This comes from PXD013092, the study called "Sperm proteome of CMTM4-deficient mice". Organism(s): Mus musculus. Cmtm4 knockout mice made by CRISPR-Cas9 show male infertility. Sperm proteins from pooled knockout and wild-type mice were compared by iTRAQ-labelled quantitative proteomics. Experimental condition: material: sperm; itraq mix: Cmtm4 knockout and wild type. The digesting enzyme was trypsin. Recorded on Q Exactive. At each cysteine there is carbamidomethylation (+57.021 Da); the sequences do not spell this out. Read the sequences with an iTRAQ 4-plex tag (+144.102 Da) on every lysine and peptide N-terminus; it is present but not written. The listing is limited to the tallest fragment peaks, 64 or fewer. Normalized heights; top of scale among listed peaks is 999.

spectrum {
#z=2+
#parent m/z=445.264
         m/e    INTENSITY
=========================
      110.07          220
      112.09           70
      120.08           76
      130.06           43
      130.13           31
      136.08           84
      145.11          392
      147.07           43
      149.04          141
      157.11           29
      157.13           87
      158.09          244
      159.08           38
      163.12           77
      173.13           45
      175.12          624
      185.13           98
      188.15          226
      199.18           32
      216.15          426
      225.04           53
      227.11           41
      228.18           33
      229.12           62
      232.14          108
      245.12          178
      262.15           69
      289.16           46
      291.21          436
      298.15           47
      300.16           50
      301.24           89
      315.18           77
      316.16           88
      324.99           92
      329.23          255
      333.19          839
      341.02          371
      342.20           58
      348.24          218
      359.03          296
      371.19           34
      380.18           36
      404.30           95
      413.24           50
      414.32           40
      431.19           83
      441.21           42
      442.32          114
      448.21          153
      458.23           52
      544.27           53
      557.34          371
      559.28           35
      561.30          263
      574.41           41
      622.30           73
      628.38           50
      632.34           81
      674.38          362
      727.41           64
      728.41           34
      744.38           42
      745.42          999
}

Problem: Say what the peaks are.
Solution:
m/z 175.12: y1+
m/z 262.15: y2+
m/z 333.19: y3+
m/z 448.21: y4+
m/z 561.30: y5+
m/z 674.38: y6+
m/z 216.15: b1+
m/z 329.23: b2+
m/z 442.32: b3+
m/z 557.34: b4+
m/z 628.38: b5+
m/z 157.11: y1-H2O+
m/z 158.09: y1-NH3+
m/z 245.12: y2-NH3+
m/z 315.18: y3-H2O+
m/z 316.16: y3-NH3+
m/z 431.19: y4-NH3+
m/z 544.27: y5-NH3+
m/z 188.15: a1+
m/z 301.24: a2+
m/z 414.32: a3+
m/z 159.08: AS internal
m/z 229.12: LD internal
m/z 300.16: LDA internal
m/z 342.20: ILD internal
m/z 413.24: ILDA internal
m/z 112.09: imm R-NH3
m/z 145.11: whole tag

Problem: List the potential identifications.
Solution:
  AILDASR | confident, 99%

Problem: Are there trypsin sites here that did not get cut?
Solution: The peptide contains none.

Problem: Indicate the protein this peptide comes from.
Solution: Nucleolar protein 56 (Nop56, Q9D6Z1), residues 243 to 249.